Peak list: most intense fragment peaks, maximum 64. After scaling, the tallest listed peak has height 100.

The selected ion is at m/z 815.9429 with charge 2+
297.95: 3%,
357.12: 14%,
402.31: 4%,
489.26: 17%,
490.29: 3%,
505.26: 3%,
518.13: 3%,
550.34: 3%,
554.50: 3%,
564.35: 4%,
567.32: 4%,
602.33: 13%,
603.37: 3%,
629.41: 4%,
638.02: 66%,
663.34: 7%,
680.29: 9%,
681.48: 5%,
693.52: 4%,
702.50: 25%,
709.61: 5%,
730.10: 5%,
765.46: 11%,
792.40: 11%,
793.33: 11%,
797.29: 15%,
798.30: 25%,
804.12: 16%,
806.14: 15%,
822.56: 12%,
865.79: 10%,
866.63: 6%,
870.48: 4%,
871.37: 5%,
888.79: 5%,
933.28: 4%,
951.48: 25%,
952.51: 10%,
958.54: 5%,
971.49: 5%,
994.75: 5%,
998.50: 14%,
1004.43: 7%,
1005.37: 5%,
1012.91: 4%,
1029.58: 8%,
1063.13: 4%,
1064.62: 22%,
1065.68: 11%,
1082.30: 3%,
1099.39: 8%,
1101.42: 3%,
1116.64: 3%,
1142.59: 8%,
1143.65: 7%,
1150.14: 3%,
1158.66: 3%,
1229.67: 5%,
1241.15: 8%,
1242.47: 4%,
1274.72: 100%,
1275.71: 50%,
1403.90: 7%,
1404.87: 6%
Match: NLEPILEGYISNLR
Confidence: confident
Runners-up: none in contention
PTMs: none
Mass error: -0.8 ppm
Matched intensity: 67%
Bond coverage: 9 of 13
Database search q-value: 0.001
Measured neutral mass: 1629.871 Da
Fragment assignments: y11 (1274.72), y11++ (638.02), y11 isotope (1275.71), y8 (951.48), y12++ (702.50), y9 (1064.62), y4 (489.26), b3 (357.12), y5 (602.33), y7 (822.56), y9 isotope (1065.68), y6 (765.46), b7-NH3 (792.40), y8 isotope (952.51), b6 (680.29), b9 (1029.58), b10 (1142.59), b6-NH3 (663.34), y12 (1403.90), b10 isotope (1143.65), y12 isotope (1404.87), b11 (1229.67), b6 isotope (681.48), y3 (402.31), b5 (567.32), y5 isotope (603.37), b5-NH3 (550.34), y4 isotope (490.29)

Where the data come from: Cleavage enzyme: trypsin. Source instrument: LTQ Orbitrap Velos. The fragment scans are low resolution (about ±0.5 m/z).